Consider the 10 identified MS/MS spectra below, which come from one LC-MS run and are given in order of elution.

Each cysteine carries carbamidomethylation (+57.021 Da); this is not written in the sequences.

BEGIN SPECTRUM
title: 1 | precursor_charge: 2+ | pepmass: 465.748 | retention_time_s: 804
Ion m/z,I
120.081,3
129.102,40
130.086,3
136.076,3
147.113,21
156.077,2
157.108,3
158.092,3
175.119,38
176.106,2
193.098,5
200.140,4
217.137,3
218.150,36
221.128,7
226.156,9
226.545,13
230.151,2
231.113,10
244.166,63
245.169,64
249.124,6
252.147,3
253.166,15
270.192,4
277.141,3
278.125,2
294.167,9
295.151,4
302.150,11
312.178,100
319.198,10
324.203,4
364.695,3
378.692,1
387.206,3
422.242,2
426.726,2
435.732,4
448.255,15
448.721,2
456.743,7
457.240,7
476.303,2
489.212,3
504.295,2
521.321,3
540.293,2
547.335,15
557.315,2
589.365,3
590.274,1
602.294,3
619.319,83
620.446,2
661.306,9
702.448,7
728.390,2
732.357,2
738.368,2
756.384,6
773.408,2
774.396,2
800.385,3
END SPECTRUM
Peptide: LRAYDHR
P(correct): 99%
Peak annotations:
y_2: 312.178
b_5: 619.319
y_1: 175.119
b_2-NH3: 253.166
y_2-H2O: 294.167
y_5: 661.306
p-NH3(2+): 457.240
p-H2O(2+): 456.743
b_6: 756.384
y_2-NH3: 295.151
b_3-NH3: 324.203
b_2: 270.192
y_1-H2O: 157.108
b_5-NH3: 602.294
Imm-Y: 136.076
y_1-NH3: 158.092
y_6-NH3: 800.385
b_4: 504.295
b_6-H2O: 738.368
y_4: 590.274
b_6(2+): 378.692

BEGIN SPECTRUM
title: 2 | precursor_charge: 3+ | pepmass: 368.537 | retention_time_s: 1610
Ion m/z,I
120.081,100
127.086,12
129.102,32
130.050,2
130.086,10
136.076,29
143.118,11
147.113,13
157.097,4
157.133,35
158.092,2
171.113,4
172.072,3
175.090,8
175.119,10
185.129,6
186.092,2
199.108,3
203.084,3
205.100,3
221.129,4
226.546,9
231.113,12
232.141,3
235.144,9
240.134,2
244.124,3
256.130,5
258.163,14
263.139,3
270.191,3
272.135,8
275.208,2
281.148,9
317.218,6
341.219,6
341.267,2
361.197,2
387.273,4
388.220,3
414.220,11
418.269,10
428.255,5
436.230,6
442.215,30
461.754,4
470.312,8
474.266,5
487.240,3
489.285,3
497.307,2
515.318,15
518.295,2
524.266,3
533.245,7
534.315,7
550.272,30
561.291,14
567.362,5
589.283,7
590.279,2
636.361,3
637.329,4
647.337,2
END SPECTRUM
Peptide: GRGGGGFPTGLK
P(correct): 90%
Peak annotations:
Imm-F: 120.081
y_1-H2O: 129.102
b_6: 442.215
y_5: 515.318
a_7: 561.291
y_5(2+): 258.163
y_1: 147.113
a_6: 414.220
y_4: 418.269
y_1-NH3: 130.086
b_7: 589.283
y_3: 317.218
int(PTG): 256.130
int(GGG): 172.072
y_5-H2O: 497.307

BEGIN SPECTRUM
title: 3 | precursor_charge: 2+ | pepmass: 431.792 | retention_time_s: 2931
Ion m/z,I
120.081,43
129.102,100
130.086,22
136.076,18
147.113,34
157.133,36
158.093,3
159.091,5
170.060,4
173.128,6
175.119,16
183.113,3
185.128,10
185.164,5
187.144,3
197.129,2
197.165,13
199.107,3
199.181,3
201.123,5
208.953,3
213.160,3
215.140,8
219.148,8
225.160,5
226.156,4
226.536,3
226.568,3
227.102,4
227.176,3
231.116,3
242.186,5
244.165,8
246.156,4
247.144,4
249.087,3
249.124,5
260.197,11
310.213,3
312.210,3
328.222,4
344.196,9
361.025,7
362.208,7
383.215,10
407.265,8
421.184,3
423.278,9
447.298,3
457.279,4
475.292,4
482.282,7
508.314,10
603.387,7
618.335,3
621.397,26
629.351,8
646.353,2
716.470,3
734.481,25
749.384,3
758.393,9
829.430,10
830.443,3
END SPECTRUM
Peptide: KLLTFLK
P(correct): 99%
Peak annotations:
y_1-H2O: 129.102
Imm-F: 120.081
y_1: 147.113
y_5: 621.397
y_6: 734.481
y_1-NH3: 130.086
y_2: 260.197
y_4: 508.314
p-NH3(2+): 423.278
int(LTF-H2O): 344.196
y_3: 407.265
int(LTF): 362.208
b_5: 603.387
b_2: 242.186
b_2-NH3: 225.160
int(LLTF): 475.292
int(LLT): 328.222
int(LLT-H2O): 310.213
b_6: 716.470

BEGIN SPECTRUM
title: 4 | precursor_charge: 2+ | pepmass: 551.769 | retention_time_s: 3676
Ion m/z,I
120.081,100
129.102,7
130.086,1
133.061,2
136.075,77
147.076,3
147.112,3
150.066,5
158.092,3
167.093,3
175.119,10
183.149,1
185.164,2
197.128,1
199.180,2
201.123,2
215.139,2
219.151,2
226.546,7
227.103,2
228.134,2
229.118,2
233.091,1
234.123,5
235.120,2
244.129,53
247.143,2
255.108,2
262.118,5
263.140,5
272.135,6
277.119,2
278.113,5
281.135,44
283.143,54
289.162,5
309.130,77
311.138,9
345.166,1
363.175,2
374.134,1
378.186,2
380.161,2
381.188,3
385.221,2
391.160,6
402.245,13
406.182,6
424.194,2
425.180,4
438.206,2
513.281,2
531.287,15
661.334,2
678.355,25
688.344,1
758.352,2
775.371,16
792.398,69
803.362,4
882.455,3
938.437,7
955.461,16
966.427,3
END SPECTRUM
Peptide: FYNFEINR
P(correct): 99%
Peak annotations:
Imm-F: 120.081
Imm-Y: 136.075
y_6: 792.398
a_2: 283.143
y_5: 678.355
y_7: 955.461
y_6-NH3: 775.371
y_4: 531.287
y_3: 402.245
y_1: 175.119
b_2: 311.138
y_7-NH3: 938.437
int(NFE): 391.160
y_2-NH3: 272.135
y_2: 289.162
int(YN): 278.113
int(NF): 262.118
int(NF-CO): 234.123
b_3: 425.180
y_1-NH3: 158.092
y_3-NH3: 385.221
int(FE): 277.119
y_4-H2O: 513.281
y_5-NH3: 661.334
int(IN): 228.134

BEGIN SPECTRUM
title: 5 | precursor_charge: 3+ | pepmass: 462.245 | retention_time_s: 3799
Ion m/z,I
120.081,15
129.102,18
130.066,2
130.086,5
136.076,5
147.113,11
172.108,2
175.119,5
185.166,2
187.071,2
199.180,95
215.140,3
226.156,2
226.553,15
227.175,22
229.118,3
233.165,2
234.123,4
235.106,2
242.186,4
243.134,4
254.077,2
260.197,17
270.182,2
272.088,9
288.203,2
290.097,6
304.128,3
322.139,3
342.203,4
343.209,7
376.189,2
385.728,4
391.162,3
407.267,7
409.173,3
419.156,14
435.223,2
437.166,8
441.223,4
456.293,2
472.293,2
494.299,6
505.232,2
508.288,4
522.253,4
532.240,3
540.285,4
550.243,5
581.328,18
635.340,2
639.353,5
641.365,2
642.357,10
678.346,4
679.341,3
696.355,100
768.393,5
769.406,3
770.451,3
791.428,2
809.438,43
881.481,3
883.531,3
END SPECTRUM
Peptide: NFEIIEVVHER
P(correct): 90%
Peak annotations:
Imm-F: 120.081
y_1: 175.119
y_6: 768.393
y_5: 639.353
a_2: 234.123
y_3: 441.223
y_4: 540.285
b_3: 391.162
y_7: 881.481
y_6-NH3(2+): 376.189
Likely co-fragmented peptide: LLDSSFLK [z=2] - y_1 147.113, b_2 227.175, y_2 260.197, b_3 342.203, y_3 407.267, y_4 494.299, y_5 581.328, y_6 696.355, y_7 809.438

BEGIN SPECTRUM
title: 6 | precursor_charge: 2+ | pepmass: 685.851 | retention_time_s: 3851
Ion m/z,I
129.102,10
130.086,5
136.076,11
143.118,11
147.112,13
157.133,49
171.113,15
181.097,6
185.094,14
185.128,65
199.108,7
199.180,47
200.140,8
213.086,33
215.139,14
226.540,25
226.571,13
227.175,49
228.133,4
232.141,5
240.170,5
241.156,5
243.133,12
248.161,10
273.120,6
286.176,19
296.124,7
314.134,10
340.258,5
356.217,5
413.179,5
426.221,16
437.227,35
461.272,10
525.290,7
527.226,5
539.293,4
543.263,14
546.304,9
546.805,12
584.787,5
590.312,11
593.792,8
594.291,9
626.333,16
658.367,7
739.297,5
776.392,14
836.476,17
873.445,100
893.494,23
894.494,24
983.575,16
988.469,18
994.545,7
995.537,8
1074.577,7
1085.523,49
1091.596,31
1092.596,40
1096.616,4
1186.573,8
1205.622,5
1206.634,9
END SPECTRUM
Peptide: ALTPDPWENVTK
P(correct): 99%
Peak annotations:
y_7: 873.445
b_2: 185.128
a_2: 157.133
y_9: 1085.523
y_7(2+): 437.227
int(PD): 213.086
b_3: 286.176
y_8: 988.469
int(TP-CO): 171.113
int(LT): 215.139
y_9(2+): 543.263
y_6: 776.392
y_1: 147.112
y_5: 590.312
int(TPD): 314.134
y_2: 248.161
y_4: 461.272
y_1-H2O: 129.102
y_10(2+) iso1: 594.291
y_10(2+): 593.792
y_10: 1186.573
int(TP): 199.108
int(TPD-H2O): 296.124
int(TP-H2O): 181.097
int(PWEN): 527.226
y_1-NH3: 130.086
int(PWE): 413.179
y_10-H2O(2+): 584.787
Likely co-fragmented peptide: ILLEYGSANPTGPLTVGHGR [z=3] - b_2 227.175, y_2 232.141, b_3 340.258, y_4 426.221, y_5 525.290, y_6 626.333, y_8 836.476, y_9 893.494, y_10 994.545, y_11 1091.596

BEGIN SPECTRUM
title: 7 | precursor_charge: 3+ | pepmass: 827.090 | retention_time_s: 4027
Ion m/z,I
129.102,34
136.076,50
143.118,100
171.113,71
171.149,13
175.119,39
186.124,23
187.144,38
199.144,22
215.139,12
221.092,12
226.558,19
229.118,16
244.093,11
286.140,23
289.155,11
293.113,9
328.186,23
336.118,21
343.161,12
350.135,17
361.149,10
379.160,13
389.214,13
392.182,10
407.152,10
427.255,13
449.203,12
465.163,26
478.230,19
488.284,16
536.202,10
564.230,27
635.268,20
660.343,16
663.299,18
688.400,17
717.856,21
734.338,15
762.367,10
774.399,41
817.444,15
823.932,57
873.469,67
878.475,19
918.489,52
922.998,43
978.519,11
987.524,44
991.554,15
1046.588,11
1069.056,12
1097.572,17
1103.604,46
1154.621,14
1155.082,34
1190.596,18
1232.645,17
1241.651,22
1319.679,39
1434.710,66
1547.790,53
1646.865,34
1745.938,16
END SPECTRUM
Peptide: VADGYEVVVIDSEGKTETVVVDR
P(correct): 99%
Peak annotations:
a_2: 143.118
b_2: 171.113
y_16(2+): 873.469
y_13: 1434.710
y_15(2+): 823.932
y_14: 1547.790
y_8: 918.489
Imm-Y: 136.076
y_10: 1103.604
y_18(2+): 987.524
y_17(2+): 922.998
y_14(2+): 774.399
y_12: 1319.679
y_1: 175.119
y_21(2+): 1155.082
y_15: 1646.865
int(DGYE): 465.163
int(EVV): 328.186
int(GK): 186.124
b_3: 286.140
int(VV): 199.144
int(DGY): 336.118
y_13(2+): 717.856
b_6: 635.268
y_22(2+): 1190.596
y_20(2+): 1097.572
int(GYE): 350.135
y_6: 688.400
y_11: 1232.645
y_4: 488.284
y_12(2+): 660.343
int(EV): 229.118
y_16: 1745.938
y_7: 817.444
b_7: 734.338
int(EVVV): 427.255
int(VV-CO): 171.149
y_3: 389.214
y_19(2+): 1069.056
int(GYEV): 449.203
int(GY): 221.092
b_4: 343.161
int(ADG): 244.093
y_9: 1046.588
y_18-H2O(2+): 978.519
int(YEV): 392.182
int(YE): 293.113

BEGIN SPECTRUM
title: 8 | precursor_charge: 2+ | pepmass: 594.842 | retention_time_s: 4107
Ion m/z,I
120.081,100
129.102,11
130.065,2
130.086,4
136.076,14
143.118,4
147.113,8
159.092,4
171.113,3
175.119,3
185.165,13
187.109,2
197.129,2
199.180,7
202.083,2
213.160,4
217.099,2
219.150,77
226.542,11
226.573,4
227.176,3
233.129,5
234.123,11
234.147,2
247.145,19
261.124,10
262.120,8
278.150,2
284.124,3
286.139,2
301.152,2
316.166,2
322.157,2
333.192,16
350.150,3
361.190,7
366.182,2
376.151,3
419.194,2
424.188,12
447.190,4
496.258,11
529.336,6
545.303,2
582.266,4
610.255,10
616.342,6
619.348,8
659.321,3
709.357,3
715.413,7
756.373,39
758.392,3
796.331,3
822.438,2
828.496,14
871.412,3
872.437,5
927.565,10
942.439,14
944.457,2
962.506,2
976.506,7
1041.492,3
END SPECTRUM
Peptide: NFVLVAQEIR
P(correct): 99%
Peak annotations:
Imm-F: 120.081
a_3: 333.192
y_7: 828.496
a_2: 234.123
y_8: 927.565
b_2: 262.120
y_6: 715.413
b_3: 361.190
y_5: 616.342
y_1: 175.119
y_4: 545.303

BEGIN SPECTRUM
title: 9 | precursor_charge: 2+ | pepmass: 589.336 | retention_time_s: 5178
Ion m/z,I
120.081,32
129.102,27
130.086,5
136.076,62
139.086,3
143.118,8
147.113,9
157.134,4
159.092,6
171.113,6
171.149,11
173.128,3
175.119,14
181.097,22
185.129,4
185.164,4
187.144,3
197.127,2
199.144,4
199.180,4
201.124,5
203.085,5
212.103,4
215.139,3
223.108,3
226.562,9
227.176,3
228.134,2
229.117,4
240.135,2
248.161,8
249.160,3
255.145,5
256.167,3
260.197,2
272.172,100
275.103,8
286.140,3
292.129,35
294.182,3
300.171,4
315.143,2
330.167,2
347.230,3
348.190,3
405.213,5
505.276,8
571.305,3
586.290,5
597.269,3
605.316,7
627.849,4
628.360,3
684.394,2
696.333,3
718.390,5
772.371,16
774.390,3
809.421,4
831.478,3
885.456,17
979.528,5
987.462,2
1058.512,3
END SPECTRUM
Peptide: VVGIIVMFDGK
P(correct): 99%
Peak annotations:
Imm-F: 120.081
y_1-H2O: 129.102
a_2: 171.149
y_1: 147.113
y_7(2+): 405.213
y_9: 979.528
y_1-NH3: 130.086
b_2: 199.144
y_7: 809.421
b_3: 256.167
y_5: 597.269
y_6: 696.333

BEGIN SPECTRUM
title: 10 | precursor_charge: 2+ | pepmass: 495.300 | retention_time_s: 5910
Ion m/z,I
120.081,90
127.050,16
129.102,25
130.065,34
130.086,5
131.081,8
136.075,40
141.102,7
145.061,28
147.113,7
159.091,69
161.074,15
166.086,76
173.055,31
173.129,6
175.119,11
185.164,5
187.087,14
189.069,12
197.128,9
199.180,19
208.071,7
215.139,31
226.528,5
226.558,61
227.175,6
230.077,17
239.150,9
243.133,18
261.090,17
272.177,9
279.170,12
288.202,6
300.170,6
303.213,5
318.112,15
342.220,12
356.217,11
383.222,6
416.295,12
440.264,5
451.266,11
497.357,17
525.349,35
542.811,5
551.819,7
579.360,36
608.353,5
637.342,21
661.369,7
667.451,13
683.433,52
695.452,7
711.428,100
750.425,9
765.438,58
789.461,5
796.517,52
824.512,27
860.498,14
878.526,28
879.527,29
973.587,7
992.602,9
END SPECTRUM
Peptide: VRLGVWLF
P(correct): 85%
Peak annotations:
b_6: 711.428
Imm-F: 120.081
y_1: 166.086
Imm-W: 159.091
a_6: 683.433
a_7: 796.517
b_5: 525.349
b_7: 824.512
a_5: 497.357
y_2: 279.170
b_6(2+): 356.217
b_2-NH3: 239.150
Likely co-fragmented peptide: DGGMEIIWYLRK [z=3] - y_1 147.113, b_2 173.055, b_3 230.077, y_2 303.213, y_3 416.295, y_4 579.360, y_5 765.438, y_6 878.526

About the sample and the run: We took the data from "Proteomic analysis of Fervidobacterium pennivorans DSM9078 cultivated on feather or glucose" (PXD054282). The specimen is from Fervidobacterium pennivorans DSM 9078. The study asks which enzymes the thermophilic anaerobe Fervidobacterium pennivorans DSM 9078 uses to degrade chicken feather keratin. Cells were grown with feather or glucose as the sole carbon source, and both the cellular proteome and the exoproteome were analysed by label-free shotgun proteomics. Sample details: strain: DSM 9078; genome: CP003260. The proteins were cleaved with trypsin. The data come from Orbitrap Exploris 480.